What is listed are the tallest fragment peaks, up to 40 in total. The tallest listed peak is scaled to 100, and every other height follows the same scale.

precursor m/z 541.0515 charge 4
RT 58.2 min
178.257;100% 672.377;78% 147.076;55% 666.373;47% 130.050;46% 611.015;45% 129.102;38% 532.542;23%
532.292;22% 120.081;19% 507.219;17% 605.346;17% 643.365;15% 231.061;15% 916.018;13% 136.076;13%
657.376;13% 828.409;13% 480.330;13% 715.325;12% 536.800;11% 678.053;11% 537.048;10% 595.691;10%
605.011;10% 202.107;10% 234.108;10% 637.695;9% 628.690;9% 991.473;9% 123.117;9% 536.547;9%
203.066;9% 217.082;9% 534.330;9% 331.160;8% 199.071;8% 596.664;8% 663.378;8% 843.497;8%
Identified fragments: 147.076 = y1 +Q, 234.108 = y2 +S, 331.160 = y3 +P, 231.061 = b2 +DD, 715.325 = b6, 828.409 = b7 +I, 991.473 = b8 +Y, 916.018 = b16^2, 611.015 = b16^3, 643.365 = b17^3 +P, 672.377 = b18^3 +S, 130.050 = y1-NH3, 217.082 = y2-NH3, 203.066 = a2, 536.547 = precursor-H2O^4, 536.800 = precursor-NH3^4, 136.076 = immonium Y, 537.048 = precursor-NH3^4 iso1
First choice: DDVKEQIYKLAKKGLTPSQ 0.90
PTMs: none | Chemical formula: C96H161N25O31 | Calculated monoisotopic mass: 2160.1790 Da | Explained intensity: 48% | Bond coverage: 7 of 18 | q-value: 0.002 | Protein's organism: Homo sapiens | Observed mass: 2160.177 Da | Residues the ladder does not order: V3-Q6, K9-T16

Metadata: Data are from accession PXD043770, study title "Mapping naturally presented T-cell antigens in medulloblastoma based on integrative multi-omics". The sample under study is from Homo sapiens. Sample details: material: brain tumor tissue; clinical group: medulloblastoma; extract: HLA class II immunoprecipitation (Tü39 and L243). No protease digestion was performed before the peptides were measured. Measured on Orbitrap Fusion Lumos (HCD).